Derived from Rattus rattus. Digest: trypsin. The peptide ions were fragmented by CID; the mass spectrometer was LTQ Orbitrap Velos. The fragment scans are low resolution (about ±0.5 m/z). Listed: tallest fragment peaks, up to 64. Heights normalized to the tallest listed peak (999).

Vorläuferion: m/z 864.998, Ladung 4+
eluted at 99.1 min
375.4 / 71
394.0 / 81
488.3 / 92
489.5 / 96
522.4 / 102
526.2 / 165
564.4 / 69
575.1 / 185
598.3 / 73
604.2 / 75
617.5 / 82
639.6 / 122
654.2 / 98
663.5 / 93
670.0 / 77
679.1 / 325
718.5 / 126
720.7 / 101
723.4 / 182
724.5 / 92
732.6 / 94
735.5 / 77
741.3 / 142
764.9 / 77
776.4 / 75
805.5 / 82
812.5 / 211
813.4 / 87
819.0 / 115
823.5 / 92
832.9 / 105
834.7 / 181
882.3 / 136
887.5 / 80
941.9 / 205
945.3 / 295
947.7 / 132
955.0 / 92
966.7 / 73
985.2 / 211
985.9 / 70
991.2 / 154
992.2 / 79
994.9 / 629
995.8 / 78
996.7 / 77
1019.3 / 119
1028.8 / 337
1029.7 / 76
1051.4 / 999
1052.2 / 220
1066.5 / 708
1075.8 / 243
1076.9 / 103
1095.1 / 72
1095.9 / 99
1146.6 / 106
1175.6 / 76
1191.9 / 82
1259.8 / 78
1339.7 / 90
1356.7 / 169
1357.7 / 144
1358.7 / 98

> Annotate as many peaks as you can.
375.4 (y3 +LSR) | 488.3 (y4 +I) | 718.5 (y6 +TE) | 1075.8 (y9 +EDL) | 1146.6 (y10 +A) | 1259.8 (y11 +L) | 1356.7 (y12 +P) | 679.1 (y12^2) | 735.5 (y13^2 +L) | 489.5 (b2 +[iTRAQ8plex]-LA) | 575.1 (b5^2 +QK[iTRAQ8plex]V) | 887.5 (b11^2) | 945.3 (b12^2 +D) | 994.9 (b13^2 +V) | 1051.4 (b14^2 +L) | 1191.9 (b17^2 +PLA) | 1339.7 (y12-17) | 985.9 (b13-18^2) | 617.5 (y5 or b3) | 1076.9 (y9 isotope) | 1357.7 (y12 isotope)

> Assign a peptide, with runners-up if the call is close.
1. [iTRAQ8plex]-LAQK[iTRAQ8plex]VPTANLEDVLPLAEDLTEILSR | 0.99

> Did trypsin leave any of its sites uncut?
1: after K4.

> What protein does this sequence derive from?
Vitamin D-binding protein (Gc, P04276, Rattus norvegicus), residues 239 to 264.